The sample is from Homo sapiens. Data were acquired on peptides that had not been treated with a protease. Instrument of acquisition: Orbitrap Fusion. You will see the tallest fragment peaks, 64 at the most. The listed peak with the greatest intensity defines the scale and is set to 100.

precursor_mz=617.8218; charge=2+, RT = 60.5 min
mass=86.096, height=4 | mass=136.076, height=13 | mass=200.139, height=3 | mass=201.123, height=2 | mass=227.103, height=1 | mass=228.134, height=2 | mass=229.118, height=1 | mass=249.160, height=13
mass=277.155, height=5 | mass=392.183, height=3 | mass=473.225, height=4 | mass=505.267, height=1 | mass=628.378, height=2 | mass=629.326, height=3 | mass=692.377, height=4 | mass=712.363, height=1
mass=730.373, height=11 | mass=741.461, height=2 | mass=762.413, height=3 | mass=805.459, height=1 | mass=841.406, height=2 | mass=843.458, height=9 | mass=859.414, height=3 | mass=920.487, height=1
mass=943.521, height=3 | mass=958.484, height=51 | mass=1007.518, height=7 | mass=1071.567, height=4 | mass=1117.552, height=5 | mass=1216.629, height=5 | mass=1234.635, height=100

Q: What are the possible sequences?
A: YIDITRPEEV [0.99]

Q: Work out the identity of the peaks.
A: 1234.64 is p; 958.48 is y8; 249.16 is a2; 136.08 is imm. Y; 730.37 is y6; 843.46 is y7; 1117.55 is b9; 277.16 is b2; 1071.57 is y9; 86.10 is imm. L/I; 473.23 is y4; 392.18 is b3; 762.41 is b6; 629.33 is y5; 229.12 is y2-18; 712.36 is y6-18; 227.10 is PE internal; 505.27 is b4
Likely also present: NLSDIGTIM(ox)RV (2+, m/z 617.83): 228.13 is b2; 692.38 is y6; 805.46 is y7; 920.49 is y8; 1007.52 is y9